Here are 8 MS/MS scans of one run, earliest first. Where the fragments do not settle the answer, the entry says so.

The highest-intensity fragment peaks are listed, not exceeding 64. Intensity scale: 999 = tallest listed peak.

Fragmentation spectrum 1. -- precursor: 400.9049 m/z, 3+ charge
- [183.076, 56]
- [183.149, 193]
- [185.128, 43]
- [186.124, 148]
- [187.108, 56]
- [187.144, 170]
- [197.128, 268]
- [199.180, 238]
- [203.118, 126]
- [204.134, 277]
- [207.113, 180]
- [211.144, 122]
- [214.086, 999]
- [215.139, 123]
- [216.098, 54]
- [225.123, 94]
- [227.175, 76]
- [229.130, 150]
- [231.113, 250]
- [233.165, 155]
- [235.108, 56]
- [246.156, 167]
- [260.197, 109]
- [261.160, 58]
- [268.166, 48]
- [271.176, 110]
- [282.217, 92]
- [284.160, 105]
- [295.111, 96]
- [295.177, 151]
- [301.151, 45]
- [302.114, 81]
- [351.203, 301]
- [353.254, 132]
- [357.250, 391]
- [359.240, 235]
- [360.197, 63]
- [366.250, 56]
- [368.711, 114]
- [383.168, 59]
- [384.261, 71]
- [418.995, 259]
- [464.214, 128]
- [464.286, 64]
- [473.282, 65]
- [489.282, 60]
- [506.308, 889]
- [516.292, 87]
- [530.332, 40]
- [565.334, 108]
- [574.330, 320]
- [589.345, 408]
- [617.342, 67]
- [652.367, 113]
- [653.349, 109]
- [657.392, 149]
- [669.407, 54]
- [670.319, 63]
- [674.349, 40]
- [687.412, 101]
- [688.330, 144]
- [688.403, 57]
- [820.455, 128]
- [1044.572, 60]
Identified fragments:
mz,ion
260.197,y_2
357.250,y_3
657.392,y_6
820.455,y_7
565.334,y_10^2
185.128,b_2
268.166,b_3
Ranking:
* ALT(-h2o)LYGKDPLK, 40%

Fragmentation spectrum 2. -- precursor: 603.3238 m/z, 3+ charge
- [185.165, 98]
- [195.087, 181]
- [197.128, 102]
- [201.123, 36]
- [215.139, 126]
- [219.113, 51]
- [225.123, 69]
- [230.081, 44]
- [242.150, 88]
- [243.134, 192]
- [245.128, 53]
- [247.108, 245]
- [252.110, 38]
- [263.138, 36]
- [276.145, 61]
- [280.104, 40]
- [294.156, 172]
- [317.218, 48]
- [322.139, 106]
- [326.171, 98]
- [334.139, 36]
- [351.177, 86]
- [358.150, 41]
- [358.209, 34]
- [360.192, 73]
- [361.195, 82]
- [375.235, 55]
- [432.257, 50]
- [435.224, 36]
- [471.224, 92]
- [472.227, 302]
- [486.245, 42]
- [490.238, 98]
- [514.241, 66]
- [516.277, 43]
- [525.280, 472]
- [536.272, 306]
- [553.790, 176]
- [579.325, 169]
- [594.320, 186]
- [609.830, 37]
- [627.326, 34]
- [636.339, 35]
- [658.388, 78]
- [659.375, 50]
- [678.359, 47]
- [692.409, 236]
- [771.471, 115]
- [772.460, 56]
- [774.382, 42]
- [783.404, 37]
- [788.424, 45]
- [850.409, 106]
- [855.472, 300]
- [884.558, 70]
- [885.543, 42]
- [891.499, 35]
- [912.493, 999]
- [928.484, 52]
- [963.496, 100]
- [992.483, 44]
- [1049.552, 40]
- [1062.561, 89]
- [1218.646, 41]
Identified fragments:
mz,ion
678.359,y_7
850.409,y_9
963.496,y_10
1062.561,y_11
1218.646,y_13
609.830,y_13^2
783.404,y_16^2
242.150,b_2
225.123,b_2-NH3
Ranking:
* LQAFEGVVIGDKGMGASK at M+1, 80%

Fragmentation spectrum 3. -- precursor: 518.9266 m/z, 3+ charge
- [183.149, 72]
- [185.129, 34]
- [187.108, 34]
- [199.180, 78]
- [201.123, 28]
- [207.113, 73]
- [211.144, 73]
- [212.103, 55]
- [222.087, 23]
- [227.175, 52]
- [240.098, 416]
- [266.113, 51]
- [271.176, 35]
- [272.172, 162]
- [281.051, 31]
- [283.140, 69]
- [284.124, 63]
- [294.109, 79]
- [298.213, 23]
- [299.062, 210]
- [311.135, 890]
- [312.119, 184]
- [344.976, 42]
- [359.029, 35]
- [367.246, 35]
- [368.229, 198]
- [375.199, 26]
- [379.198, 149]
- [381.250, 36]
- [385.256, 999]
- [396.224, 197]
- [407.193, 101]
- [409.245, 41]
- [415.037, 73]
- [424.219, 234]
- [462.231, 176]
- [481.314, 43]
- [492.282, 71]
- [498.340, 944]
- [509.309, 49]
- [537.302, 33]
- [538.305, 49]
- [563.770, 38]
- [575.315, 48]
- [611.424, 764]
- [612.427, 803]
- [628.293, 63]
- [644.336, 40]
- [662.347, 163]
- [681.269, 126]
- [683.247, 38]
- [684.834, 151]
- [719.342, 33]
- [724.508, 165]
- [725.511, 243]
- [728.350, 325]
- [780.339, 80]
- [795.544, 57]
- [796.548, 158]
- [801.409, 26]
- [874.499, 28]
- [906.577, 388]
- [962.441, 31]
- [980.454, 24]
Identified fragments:
mz,ion
375.199,y_3
462.231,y_4
575.315,y_5
662.347,y_6
874.499,y_8
563.770,y_10^2
628.293,y_11^2
684.834,y_12^2
728.350,y_13^2
187.108,b_2
681.269,b_6
780.339,b_7
980.454,b_9
644.336,y_6-H2O
719.342,y_13-H2O^2
962.441,b_9-H2O
Ranking:
* VSIEDDVISISAER with a sodium ion in place of a proton (+21.982 Da); the site is not settled, 40%

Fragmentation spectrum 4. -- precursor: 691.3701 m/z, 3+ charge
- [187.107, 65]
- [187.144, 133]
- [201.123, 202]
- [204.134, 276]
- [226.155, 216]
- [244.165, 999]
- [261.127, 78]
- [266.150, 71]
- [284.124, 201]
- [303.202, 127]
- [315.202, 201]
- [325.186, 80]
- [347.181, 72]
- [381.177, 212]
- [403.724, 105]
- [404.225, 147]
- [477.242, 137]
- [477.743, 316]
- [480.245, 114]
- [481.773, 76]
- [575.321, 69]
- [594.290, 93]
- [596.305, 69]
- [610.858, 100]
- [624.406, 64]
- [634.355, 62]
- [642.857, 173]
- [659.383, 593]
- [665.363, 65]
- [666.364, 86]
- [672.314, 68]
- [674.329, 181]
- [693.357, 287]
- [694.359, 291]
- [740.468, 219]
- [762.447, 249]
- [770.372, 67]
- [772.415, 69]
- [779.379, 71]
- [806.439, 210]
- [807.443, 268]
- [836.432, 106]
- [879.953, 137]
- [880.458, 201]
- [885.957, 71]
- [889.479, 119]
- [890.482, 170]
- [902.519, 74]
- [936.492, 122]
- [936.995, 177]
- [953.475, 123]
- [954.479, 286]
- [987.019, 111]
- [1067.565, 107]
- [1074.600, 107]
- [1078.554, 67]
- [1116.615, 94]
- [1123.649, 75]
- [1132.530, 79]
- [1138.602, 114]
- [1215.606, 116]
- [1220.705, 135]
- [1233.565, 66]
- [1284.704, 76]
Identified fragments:
mz,ion
204.134,y_2
303.202,y_3
740.468,y_8
1078.554,y_11
1215.606,y_12
836.432,y_16^2
879.953,y_17^2
936.492,y_18^2
987.019,y_19^2
201.123,b_2
779.379,b_15^2
187.107,y_2-NH3
770.372,b_15-H2O^2
880.458,y_17^2+i
936.995,y_18^2+i
Ranking:
* VTLSETLLHSNDPGAVLVGK + a sodium ion in place of a proton (+21.982 Da) (site open), 90%

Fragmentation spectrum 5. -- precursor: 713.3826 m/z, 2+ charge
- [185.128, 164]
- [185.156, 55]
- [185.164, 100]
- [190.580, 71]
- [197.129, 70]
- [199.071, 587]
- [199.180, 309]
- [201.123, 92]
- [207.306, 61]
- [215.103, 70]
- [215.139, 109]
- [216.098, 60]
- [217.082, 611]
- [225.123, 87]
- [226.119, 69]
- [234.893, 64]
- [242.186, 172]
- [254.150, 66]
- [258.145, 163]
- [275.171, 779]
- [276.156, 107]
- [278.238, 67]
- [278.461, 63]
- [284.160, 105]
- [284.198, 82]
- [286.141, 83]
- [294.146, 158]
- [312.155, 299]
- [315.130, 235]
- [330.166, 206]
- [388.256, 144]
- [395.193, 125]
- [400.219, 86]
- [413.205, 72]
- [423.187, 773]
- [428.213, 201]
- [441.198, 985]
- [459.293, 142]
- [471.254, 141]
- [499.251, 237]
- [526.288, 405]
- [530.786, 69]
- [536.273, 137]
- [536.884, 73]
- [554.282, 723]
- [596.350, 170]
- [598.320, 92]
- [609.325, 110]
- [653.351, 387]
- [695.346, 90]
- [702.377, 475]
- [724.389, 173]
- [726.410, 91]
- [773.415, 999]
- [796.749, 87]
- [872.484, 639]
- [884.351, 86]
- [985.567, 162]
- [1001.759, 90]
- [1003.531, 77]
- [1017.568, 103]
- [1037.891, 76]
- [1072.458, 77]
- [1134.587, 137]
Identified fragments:
mz,ion
275.171,y_2
388.256,y_3
459.293,y_4
702.377,y_7
773.415,y_8
872.484,y_9
985.567,y_10
225.123,b_2
312.155,b_3
441.198,b_4
554.282,b_5
653.351,b_6
724.389,b_7
258.145,y_2-NH3
294.146,b_3-H2O
423.187,b_4-H2O
536.273,b_5-H2O
197.129,a_2
284.160,a_3
413.205,a_4
526.288,a_5
185.128,int(AL)
199.071,int(SE-H2O)
201.123,int(LS)
217.082,int(SE)
242.186,int(LK)
284.198,int(IVA)
315.130,int(AGAD)
330.166,int(LSE)
Ranking:
* (pyro)-ELSEIVAGADALKQ, 70%

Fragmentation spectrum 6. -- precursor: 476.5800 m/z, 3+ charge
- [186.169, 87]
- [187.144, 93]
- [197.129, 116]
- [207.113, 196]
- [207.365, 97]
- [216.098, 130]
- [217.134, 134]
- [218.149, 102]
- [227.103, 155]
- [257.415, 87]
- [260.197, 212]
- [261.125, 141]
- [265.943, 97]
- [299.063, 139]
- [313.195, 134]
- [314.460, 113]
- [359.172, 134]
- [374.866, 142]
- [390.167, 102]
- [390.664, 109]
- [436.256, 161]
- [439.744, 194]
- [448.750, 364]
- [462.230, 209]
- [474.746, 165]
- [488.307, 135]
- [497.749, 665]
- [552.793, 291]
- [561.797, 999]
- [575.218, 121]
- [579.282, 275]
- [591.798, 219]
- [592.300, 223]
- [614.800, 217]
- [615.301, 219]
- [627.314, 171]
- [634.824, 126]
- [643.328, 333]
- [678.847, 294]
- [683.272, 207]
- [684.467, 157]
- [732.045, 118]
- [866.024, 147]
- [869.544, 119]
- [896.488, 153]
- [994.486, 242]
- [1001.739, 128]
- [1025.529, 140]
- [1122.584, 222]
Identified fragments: nothing assigned
Ranking: unassigned

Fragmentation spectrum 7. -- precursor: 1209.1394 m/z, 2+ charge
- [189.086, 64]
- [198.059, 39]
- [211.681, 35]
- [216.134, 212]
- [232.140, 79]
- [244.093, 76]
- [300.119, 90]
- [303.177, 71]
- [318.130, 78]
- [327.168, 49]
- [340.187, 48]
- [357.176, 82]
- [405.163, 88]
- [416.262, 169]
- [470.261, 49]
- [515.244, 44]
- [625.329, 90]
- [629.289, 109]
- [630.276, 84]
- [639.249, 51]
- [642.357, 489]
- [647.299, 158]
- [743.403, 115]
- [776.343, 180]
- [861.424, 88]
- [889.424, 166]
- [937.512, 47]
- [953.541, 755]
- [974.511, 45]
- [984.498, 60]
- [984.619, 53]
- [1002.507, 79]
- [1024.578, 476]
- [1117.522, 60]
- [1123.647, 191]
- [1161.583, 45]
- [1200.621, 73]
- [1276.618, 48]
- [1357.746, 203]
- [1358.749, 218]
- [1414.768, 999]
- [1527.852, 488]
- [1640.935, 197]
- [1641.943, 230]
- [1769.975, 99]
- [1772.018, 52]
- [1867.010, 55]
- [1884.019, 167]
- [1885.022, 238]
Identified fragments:
mz,ion
232.140,y_2
303.177,y_3
416.262,y_4
642.357,y_6
743.403,y_7
953.541,y_9
1024.578,y_10
1123.647,y_11
1357.746,y_13
1414.768,y_14
1527.852,y_15
1640.935,y_16
1769.975,y_17
1884.019,y_18
189.086,b_2
318.130,b_3
405.163,b_4
647.299,b_6
776.343,b_7
889.424,b_8
1002.507,b_9
625.329,y_6-NH3
1867.010,y_18-NH3
300.119,b_3-H2O
515.244,b_5-H2O
629.289,b_6-H2O
630.276,b_6-NH3
984.498,b_9-H2O
974.511,a_9
216.134,int(SK)
244.093,int(NE)
340.187,int(PEL)
357.176,int(NEL)
470.261,int(NELL)
1358.749,y_13+i
1641.943,y_16+i
1885.022,y_18+i
Ranking:
* STESKNELLGFSVAPLTPELAGR at M+1, 99%
Matched intensity: 92%

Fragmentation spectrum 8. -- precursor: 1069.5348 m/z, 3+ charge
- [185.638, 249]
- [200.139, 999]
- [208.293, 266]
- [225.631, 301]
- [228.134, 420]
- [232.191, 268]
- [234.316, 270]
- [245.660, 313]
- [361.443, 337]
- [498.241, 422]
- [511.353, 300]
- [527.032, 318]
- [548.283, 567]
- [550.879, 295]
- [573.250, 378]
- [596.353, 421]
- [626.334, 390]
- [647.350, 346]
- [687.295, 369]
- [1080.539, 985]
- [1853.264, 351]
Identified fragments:
mz,ion
498.241,y_4
626.334,y_5
1080.539,y_9
228.134,b_2
687.295,b_6
200.139,a_2
548.283,int(PAEHL)
647.350,int(PAEHLV)
Ranking:
* NIDTDQIIPAEHLVYSLSDPEEVKMYGK at M+2, 60%

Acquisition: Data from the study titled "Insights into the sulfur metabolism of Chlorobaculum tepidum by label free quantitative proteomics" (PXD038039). The biological material was derived from Chlorobaculum tepidum TLS. Sample details: material: whole cell lysate; time: 40 hours post incubation. Digestion protease: trypsin. The technique used to fragment the peptides was HCD.